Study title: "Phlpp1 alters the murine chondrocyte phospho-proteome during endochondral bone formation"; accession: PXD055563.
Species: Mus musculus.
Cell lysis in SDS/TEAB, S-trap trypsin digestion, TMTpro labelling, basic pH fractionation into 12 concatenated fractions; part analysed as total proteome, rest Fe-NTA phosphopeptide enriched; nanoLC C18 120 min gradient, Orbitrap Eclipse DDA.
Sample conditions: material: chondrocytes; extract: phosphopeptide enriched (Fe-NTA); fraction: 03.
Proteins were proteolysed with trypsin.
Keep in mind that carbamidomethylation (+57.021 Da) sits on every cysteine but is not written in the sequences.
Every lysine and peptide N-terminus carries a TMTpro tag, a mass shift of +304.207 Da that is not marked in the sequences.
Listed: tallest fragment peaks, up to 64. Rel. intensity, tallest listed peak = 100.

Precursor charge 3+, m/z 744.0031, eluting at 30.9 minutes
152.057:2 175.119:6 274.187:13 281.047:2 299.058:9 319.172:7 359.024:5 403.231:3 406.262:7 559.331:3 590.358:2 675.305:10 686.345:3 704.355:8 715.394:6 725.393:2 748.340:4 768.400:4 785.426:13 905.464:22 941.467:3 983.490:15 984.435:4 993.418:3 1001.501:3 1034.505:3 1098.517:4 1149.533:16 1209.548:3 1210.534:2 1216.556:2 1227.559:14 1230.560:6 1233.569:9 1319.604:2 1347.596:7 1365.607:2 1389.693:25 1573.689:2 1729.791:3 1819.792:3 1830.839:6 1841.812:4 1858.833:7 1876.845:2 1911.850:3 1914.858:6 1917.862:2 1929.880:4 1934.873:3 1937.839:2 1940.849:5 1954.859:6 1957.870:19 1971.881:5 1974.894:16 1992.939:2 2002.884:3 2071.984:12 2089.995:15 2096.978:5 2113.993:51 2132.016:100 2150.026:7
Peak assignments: y1 +R (175.12), y2 +V (274.19), y3 +E (403.23), y4 +R (559.33), y6 +PE (785.43), b2 +ER (590.36), b5 +EAD (905.46), b6 +E (1034.51), b7 +D (1149.53), y6-NH3 (768.40), y8-H3PO4 (983.49), y9-H3PO4 (1098.52), y10-H3PO4 (1227.56), b9-H3PO4 (1347.60), b11-H3PO4 (1573.69), b12-H3PO4 (1729.79), b13-H3PO4 (1858.83), a1 (406.26)
Plausible peptides:
1. EREADEDS(+79.97)EPEREVR | high, 99%
Molecular formula: C80[13C]7H142N25[15N]2O39P
Precursor error: +0.1 ppm
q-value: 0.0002
Taxon: Mus musculus